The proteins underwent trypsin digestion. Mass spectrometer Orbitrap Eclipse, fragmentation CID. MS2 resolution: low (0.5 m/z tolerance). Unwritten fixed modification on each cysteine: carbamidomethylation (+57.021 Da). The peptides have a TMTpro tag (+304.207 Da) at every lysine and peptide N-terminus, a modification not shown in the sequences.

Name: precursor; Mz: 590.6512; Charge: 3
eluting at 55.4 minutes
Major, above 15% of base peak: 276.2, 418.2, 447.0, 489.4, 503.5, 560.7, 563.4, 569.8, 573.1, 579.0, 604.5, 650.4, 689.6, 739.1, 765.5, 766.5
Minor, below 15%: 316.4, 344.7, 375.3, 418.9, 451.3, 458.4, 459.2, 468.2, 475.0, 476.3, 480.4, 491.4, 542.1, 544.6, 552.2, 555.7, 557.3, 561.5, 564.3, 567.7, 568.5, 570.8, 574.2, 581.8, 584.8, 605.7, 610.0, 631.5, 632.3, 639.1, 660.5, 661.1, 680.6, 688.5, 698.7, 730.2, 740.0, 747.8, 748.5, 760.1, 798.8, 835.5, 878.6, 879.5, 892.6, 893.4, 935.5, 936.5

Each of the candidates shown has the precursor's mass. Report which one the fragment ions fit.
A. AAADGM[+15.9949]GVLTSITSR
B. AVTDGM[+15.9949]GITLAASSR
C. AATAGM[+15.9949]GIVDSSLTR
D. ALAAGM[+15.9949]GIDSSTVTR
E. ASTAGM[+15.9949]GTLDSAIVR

The answer is D, ALAAGM[+15.9949]GIDSSTVTR.

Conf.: 99%
Marked peaks: 276.2 = y2; 375.3 = y3; 447.0 = b7++; 458.4 = y4-H2O; 476.3 = y4; 489.4 = b2; 503.5 = b8++; 560.7 = b9++; 563.4 = y5; 564.3 = y5 isotope; 584.8 = precursor-H2O+++; 604.5 = b10++; 631.5 = b4; 632.3 = b4 isotope; 639.1 = b11-H2O++; 650.4 = y6; 660.5 = a5; 688.5 = b5; 689.6 = b12-H2O++ or y14-NH3++; 739.1 = b13-H2O++; 765.5 = y7; 766.5 = y7 isotope; 798.8 = b14++; 835.5 = b6; 878.6 = y8; 892.6 = b7; 893.4 = b7 isotope; 935.5 = y9; 936.5 = y9 isotope